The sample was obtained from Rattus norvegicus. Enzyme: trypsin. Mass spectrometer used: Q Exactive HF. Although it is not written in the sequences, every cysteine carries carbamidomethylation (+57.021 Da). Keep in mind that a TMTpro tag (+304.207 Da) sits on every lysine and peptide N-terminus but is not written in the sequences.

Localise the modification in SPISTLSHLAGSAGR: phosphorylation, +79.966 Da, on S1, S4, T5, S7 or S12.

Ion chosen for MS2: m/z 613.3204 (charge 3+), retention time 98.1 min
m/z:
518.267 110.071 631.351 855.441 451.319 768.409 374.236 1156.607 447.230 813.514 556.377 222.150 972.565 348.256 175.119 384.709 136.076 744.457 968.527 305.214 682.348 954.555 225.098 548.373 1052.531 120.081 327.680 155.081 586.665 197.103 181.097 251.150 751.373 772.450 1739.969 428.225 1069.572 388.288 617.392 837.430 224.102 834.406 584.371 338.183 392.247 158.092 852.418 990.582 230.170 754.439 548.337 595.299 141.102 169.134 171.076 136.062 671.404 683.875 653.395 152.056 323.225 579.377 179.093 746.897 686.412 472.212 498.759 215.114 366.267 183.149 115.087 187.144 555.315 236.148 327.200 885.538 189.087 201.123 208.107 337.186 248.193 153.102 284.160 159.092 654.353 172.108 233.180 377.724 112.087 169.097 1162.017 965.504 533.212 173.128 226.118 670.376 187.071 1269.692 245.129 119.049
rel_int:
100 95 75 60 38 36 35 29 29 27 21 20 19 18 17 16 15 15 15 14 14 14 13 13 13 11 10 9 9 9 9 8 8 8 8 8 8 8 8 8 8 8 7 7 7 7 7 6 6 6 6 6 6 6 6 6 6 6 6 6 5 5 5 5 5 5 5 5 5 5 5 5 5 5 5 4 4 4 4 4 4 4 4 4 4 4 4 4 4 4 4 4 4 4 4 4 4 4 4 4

A modification at S1 accounts for b3 at 682.348, y14^2 at 683.875 and y12 at 1156.607, whereas one at S4 does not. Localization to S1 is in line with b3 at 682.348, y11 at 1069.572 and y12 at 1156.607; localization to T5 is not. y9 at 855.441, y10 at 968.527 and y12 at 1156.607: consistent with S1, not with S7. Position of the modification: S1. Written out: S(ph)PISTLSHLAGSAGR.

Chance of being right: 0.99
Peak annotations:
110.071	imm. H
112.087	imm. R-NH3
158.092	y1-NH3
171.076	internal ST-H2O
173.128	internal IS-CO
175.119	y1
189.087	internal ST
197.103	internal SH-CO
201.123	internal IS
215.114	y2-NH3
225.098	internal SH
251.150	internal HL
305.214	cleaved tag
338.183	internal LSH
384.709	y8^2
428.225	y9^2
447.230	y5
472.212	b1
518.267	y6
555.315	b8-H3PO4^2
584.371	b3-H3PO4
595.299	b8-H2O^2
631.351	y7
654.353	a3
671.404	b4-H3PO4
682.348	b3
683.875	y14^2
751.373	b4-H2O
768.409	y8
772.450	b5-H3PO4
837.430	y9-H2O
852.418	b5-H2O
855.441	y9
885.538	b6-H3PO4
965.504	b6-H2O
968.527	y10
972.565	b7-H3PO4
1052.531	b7-H2O
1069.572	y11
1156.607	y12
1269.692	y13